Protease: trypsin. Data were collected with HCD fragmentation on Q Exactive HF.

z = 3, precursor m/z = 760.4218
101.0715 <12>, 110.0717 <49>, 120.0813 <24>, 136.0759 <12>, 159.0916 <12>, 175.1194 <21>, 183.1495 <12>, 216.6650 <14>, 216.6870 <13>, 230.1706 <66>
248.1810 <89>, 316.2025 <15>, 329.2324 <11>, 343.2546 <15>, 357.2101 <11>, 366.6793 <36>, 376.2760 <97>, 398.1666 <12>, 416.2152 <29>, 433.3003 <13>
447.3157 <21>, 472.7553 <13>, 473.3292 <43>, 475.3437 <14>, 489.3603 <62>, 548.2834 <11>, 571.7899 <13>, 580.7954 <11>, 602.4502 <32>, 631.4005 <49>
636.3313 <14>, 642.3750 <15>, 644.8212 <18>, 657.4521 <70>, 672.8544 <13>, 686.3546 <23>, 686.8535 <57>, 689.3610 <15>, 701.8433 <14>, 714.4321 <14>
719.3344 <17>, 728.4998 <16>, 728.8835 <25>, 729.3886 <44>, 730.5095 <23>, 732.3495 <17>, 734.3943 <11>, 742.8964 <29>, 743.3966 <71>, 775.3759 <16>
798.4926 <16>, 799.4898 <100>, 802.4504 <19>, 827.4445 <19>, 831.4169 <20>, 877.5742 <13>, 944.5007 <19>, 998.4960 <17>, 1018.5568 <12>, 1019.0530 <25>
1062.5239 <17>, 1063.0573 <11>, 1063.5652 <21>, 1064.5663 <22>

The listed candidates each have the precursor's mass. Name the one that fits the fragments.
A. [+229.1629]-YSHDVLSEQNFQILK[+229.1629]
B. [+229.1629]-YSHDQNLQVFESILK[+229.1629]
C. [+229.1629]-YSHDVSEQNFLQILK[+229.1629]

Candidate A, [+229.1629]-YSHDVLSEQNFQILK[+229.1629].

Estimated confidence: confident, 99%
What each peak is:
- 101.0715: imm(Q)
- 110.0717: imm(H)
- 120.0813: imm(F)
- 136.0759: imm(Y)
- 230.1706: whole tag
- 366.6793: b4²⁺
- 376.2760: y1
- 416.2152: b5²⁺
- 472.7553: b6²⁺
- 489.3603: y2
- 571.7899: b8-H2O²⁺
- 580.7954: b8²⁺
- 602.4502: y3
- 644.8212: b9²⁺
- 701.8433: b10²⁺
- 730.5095: y4
- 732.3495: b4
- 775.3759: b11²⁺
- 831.4169: b5
- 877.5742: y5
- 944.5007: b6